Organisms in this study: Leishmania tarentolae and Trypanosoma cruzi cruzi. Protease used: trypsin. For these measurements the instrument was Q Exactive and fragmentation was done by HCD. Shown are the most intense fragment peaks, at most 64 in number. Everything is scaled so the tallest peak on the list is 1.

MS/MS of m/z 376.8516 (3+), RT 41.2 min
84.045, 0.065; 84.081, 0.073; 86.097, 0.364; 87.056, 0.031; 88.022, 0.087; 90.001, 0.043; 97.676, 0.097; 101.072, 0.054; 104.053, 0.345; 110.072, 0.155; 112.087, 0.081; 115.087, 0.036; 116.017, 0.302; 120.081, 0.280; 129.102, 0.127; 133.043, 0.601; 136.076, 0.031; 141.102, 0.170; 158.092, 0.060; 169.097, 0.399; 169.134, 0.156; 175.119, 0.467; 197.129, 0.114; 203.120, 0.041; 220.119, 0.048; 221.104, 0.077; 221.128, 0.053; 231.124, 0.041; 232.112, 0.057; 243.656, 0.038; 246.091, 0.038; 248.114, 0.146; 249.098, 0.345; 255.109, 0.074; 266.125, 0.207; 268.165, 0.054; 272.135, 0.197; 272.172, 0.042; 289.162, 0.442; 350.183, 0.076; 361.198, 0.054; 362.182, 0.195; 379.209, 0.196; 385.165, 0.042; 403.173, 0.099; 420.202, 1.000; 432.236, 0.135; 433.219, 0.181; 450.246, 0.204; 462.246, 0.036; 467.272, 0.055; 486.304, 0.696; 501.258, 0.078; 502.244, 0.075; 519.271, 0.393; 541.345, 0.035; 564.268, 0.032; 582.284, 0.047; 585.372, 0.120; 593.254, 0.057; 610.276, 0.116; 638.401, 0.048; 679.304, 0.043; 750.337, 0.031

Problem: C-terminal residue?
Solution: R (arginine).

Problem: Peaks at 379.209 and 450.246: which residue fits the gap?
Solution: The gap comes to 71.037. The residue that fits is alanine (A), residue mass 71.037.

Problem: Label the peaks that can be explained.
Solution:
175.119 y1
289.162 y2
420.202 y3
519.271 y4
679.304 y5
750.337 y6
266.125 b2
379.209 b3
450.246 b4
610.276 b5
158.092 y1-NH3
272.135 y2-NH3
403.173 y3-NH3
501.258 y4-H2O
502.244 y4-NH3
248.114 b2-H2O
249.098 b2-NH3
361.198 b3-H2O
362.182 b3-NH3
432.236 b4-H2O
433.219 b4-NH3
593.254 b5-NH3
101.072 a1
582.284 a5
246.091 internal MN
84.045 immonium Q-NH3
86.097 immonium L/I
87.056 immonium N
104.053 immonium M
110.072 immonium H
112.087 immonium R-NH3
133.043 immonium C(cam)

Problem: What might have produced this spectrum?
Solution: QHLAC[Carbamidomethyl]VMNR (near certain, 99%)

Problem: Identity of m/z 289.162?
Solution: You are looking at y2 at m/z 289.162, which corresponds to the last 2 residues (NR), charge 1+.

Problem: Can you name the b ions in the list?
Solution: b2, b3, b4 and b5.

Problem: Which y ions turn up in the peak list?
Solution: y1, y2, y3, y4, y5 and y6.